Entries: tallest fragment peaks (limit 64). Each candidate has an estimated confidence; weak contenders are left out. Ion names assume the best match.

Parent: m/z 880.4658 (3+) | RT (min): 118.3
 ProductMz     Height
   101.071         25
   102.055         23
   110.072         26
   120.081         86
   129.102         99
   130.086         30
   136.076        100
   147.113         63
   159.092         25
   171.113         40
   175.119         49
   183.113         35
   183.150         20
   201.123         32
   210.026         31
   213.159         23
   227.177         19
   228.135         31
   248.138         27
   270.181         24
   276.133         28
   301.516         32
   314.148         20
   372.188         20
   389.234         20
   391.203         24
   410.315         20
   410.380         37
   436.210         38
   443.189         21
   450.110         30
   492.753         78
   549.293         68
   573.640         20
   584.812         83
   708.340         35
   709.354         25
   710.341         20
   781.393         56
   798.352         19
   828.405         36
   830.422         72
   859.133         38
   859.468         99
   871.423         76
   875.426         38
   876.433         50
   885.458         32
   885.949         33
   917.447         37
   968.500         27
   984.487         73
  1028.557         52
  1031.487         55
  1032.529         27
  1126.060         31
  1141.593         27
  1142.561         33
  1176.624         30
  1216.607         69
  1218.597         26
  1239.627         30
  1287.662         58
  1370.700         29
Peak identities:
- y1 +K, 147.113
- y3 +IE, 389.234
- y8, 830.422
- y9 +S, 917.447
- y10 +N, 1031.487
- y12 +GK, 1216.607
- y13 +A, 1287.662
- b6, 708.340
- b7 +Y, 871.423
- b7++, 436.210
- b8 +L, 984.487
- b8++, 492.753
- b9++ +L, 549.293
- b10++ +A, 584.812
- b22++, 1126.060
- y1-H2O, 129.102
- y1-NH3, 130.086
- y11-H2O, 1141.593
- y11-NH3, 1142.561
- y21-H2O++, 1028.557
- parent-CH4SO+++, 859.133
- VA internal, 171.113
- LL internal, 227.177
- immonium E, 102.055
- immonium Y, 136.076
- parent-CH4SO+++ M+1, 859.468
What it could be:
  M(ox)RYVAAYLLAALAGKNSPSAADIEK - near certain
Modified residues: oxidation on M1
Chemical formula: C117H191N31O36S
Mass error: -1.3 ppm
Explained intensity: 55%
Bonds covered: 12 of 24
Measured neutral mass: 2638.376 Da
Residues the ladder does not order: M1-A6, A11-L12, G14-K15, P18-D22, I23-E24

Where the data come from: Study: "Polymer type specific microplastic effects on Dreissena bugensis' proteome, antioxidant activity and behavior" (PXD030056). Organism: Dreissena rostriformis bugensis. Conditions of this sample: material: digestive gland. Proteolysis: trypsin. Analysis was carried out on Q Exactive HF-X.